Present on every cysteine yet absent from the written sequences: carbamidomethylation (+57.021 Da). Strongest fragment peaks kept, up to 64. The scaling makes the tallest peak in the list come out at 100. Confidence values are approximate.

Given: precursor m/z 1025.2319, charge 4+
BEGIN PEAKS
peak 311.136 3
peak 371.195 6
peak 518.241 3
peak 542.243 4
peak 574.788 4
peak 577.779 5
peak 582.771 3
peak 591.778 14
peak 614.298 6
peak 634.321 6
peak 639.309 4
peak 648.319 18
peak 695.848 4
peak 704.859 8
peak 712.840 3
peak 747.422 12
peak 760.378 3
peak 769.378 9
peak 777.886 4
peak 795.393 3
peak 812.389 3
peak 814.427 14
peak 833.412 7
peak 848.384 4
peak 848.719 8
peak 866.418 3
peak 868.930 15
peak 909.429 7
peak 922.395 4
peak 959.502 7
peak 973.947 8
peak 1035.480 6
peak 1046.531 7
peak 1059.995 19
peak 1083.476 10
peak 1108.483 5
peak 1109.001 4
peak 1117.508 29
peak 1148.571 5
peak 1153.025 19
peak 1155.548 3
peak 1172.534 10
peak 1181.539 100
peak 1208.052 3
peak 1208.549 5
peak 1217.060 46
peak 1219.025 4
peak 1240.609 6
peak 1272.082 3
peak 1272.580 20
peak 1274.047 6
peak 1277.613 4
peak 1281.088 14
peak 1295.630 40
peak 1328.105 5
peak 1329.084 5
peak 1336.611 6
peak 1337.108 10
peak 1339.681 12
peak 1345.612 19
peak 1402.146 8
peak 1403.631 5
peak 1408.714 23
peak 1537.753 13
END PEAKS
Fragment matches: 747.422 is y6, 959.502 is y8, 1046.531 is y9, 1240.609 is y11, 1339.681 is y12, 909.429 is y16^2, 973.947 is y17^2, 1059.995 is y19^2, 1117.508 is y20^2, 1153.025 is y21^2, 1181.539 is y22^2, 1217.060 is y23^2, 1281.088 is y24^2, 1345.612 is y25^2, 1402.146 is y26^2, 614.298 is b5, 1083.476 is b10, 542.243 is b10^2, 591.778 is b11^2, 1295.630 is b12, 648.319 is b12^2, 1408.714 is b13, 704.859 is b13^2, 1537.753 is b14, 769.378 is b14^2, 833.412 is b15^2, 868.930 is b16^2, 1109.001 is y20-NH3^2, 1172.534 is y22-H2O^2, 1208.052 is y23-H2O^2, 1208.549 is y23-NH3^2, 1272.082 is y24-H2O^2, 1272.580 is y24-NH3^2, 1336.611 is y25-H2O^2, 1337.108 is y25-NH3^2, 582.771 is b11-H2O^2, 1277.613 is b12-H2O, 639.309 is b12-H2O^2, 695.848 is b13-H2O^2, 760.378 is b14-H2O^2, 371.195 is internal-LEQ
Leading candidate: FLSEHPGGEEVLLEQAGADATESFEDVGHSPDAREMLK
Assignment confidence: 0.90
Modifications: none
Molecular formula: C176H269N47O64S
Theoretical neutral mass: 4096.8960 Da
Bond coverage: 18 of 37
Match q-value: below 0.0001
Species: Mus musculus
Precursor neutral mass: 4096.898 Da
Order not fixed by the main ion series: F1-H5, P6-E10, A20-T21, S23-D26, G28-H29, P31-D32, A33-K38

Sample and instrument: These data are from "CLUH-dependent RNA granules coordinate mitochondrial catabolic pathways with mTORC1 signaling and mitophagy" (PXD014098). The sample originates from Mus musculus. Sample details: material: primary hepatocytes; genotype: liver-specific Cluh knockout. Protease used: trypsin. Spectra were acquired by HCD fragmentation; the instrument was Q Exactive.